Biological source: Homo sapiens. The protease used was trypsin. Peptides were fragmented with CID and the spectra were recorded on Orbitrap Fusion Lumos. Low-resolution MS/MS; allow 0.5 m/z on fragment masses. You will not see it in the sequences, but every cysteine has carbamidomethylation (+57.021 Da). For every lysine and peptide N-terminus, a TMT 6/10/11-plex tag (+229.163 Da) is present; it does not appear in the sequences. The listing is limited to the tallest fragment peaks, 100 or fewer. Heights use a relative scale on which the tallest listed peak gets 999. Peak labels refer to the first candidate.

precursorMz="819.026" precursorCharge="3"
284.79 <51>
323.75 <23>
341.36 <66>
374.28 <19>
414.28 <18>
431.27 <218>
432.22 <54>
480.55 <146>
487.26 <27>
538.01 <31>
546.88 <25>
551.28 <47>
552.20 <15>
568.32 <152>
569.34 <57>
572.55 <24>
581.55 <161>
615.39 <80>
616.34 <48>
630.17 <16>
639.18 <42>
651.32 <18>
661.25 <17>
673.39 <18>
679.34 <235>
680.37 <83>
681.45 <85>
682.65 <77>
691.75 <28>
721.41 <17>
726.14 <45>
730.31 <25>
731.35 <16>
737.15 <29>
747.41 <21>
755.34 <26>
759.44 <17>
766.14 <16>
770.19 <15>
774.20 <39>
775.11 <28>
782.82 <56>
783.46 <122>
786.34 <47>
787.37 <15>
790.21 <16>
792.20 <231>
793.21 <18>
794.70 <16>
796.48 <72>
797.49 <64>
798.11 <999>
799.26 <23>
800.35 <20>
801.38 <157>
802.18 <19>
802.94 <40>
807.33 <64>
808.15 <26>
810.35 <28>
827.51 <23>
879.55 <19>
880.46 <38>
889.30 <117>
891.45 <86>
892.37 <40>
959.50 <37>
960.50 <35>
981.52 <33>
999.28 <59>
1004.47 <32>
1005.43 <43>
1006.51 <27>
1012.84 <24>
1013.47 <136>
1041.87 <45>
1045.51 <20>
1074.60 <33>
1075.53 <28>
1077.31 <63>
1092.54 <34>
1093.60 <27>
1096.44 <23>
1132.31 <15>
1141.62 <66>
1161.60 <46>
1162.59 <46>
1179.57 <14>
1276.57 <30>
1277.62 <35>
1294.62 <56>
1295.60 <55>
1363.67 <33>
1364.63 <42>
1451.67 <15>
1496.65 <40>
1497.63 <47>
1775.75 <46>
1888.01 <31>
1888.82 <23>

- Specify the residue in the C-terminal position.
  Arginine [R].

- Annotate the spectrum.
  284.79 is y5++ | 341.36 is y6++ | 374.28 is y3+ | 431.27 is y4+ | 432.22 is y4+ 13C | 480.55 is y8++ | 568.32 is y5+ | 569.34 is y5+ 13C | 581.55 is y10++ | 679.34 is b4+ | 680.37 is b4+ 13C | 681.45 is y6+ | 782.82 is y14++ | 796.48 is y7+ | 889.30 is y16++ | 891.45 is b6+ | 892.37 is b6+ 13C | 959.50 is y8+ | 1005.43 is b7+ | 1006.51 is b7+ 13C | 1092.54 is b8+ | 1093.60 is b8+ 13C | 1161.60 is y10+ | 1162.59 is b9-NH3+ | 1179.57 is b9+ | 1294.62 is b10+ | 1295.60 is b10+ 13C | 1363.67 is y12+ | 1364.63 is b11-NH3+ | 1496.65 is b12+ | 1497.63 is b12+ 13C

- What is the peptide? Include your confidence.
  SSM(ox)QPDNSSDSDYDLHGAQR - 0.99